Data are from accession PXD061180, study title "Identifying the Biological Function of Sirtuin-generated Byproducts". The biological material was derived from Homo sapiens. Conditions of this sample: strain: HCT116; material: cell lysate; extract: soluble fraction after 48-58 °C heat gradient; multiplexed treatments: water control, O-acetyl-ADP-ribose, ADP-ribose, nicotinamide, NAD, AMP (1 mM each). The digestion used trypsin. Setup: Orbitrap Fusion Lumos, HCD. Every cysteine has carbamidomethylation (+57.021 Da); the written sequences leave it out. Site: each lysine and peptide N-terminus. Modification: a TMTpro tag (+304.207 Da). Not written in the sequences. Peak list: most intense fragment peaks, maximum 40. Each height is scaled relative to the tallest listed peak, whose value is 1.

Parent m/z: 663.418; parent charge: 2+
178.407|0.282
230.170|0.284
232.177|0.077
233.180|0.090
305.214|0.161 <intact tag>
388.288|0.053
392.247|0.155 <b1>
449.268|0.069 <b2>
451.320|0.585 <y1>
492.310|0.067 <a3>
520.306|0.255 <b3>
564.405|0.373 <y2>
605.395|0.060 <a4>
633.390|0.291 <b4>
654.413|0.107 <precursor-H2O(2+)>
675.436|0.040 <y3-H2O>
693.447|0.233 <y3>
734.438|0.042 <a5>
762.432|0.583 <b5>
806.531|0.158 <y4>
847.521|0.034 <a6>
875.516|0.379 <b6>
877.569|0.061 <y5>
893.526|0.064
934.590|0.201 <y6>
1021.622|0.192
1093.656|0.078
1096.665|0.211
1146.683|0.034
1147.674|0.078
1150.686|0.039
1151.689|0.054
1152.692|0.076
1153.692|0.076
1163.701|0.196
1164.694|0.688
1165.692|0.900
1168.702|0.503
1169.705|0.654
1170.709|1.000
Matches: {"SGAIEIK": 0.65, "SGAIIEK": 0.10}
The order of two neighbouring residues is in doubt.
Measured neutral mass: 1324.821 Da